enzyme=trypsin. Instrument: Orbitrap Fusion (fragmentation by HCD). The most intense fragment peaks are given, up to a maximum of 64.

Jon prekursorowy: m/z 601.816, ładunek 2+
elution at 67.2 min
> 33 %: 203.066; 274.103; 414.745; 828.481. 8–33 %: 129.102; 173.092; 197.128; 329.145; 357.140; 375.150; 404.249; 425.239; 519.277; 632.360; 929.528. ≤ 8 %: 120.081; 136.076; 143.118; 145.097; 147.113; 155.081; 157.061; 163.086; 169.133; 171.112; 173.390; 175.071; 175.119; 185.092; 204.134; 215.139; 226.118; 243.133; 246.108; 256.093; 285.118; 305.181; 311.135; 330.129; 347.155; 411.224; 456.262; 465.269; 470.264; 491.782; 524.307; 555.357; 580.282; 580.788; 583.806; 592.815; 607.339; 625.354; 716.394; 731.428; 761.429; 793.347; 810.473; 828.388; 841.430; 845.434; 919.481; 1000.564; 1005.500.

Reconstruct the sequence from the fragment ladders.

Precursor (2+) at m/z 601.816: neutral mass 1201.617 Da.

Start at 19.018 (water plus a proton) and follow the y series from the C-terminus:
y1 147.113: +128.095 = K
y2 204.134: +57.021 = G
y3 305.181: +101.047 = T
y4 404.249: +99.068 = V
y5 519.277: +115.028 = D
y6 632.360: +113.083 = L/I
y7 731.428: +99.068 = V
y8 828.481: +97.053 = P
y9 929.528: +101.047 = T
y10 1000.564: +71.036 = A
From the last y ion up to MH+: 202.06 = a mass that would fit A + M, or D + S

b series, read from the N-terminus, starting from a proton (1.007):
b2 203.066: +202.059 = a mass that would fit A + M, or D + S
b3 274.103: +71.037 = A
b4 375.150: +101.047 = T

So far the sequence reads [202.059]ATPVLDVTGK, with masses in place of the unread parts. L stands for leucine or isoleucine, which have the same mass.

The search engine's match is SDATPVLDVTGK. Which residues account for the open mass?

- SD: calculated 202.059, observed 202.059
Total: 1201.619 Da calculated, 1201.617 Da from the precursor.

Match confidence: firm
Explained peaks: y(1)-H2O at 129.10; int(AT-CO) at 145.10; y(1) at 147.11; int(AT-H2O) at 155.08; int(PV-CO) at 169.13; int(AT) at 173.09; a(2) at 175.07; int(PV) at 197.13; b(2) at 203.07; y(2) at 204.13; a(3) at 246.11; b(3)-H2O at 256.09; b(3) at 274.10; y(3) at 305.18; a(4) at 347.16; b(4)-H2O at 357.14; b(4) at 375.15; y(4) at 404.25; y(8)++ at 414.75; int(PVLD) at 425.24; y(9)-H2O++ at 456.26; y(9)++ at 465.27; y(10)-H2O++ at 491.78; y(5) at 519.28; int(PVLDV) at 524.31; prec-H2O++ at 592.82; int(PVLDVT) at 625.35; y(6) at 632.36; y(7) at 731.43; y(8)-H2O at 810.47; y(8) at 828.48; y(9) at 929.53; y(10) at 1000.56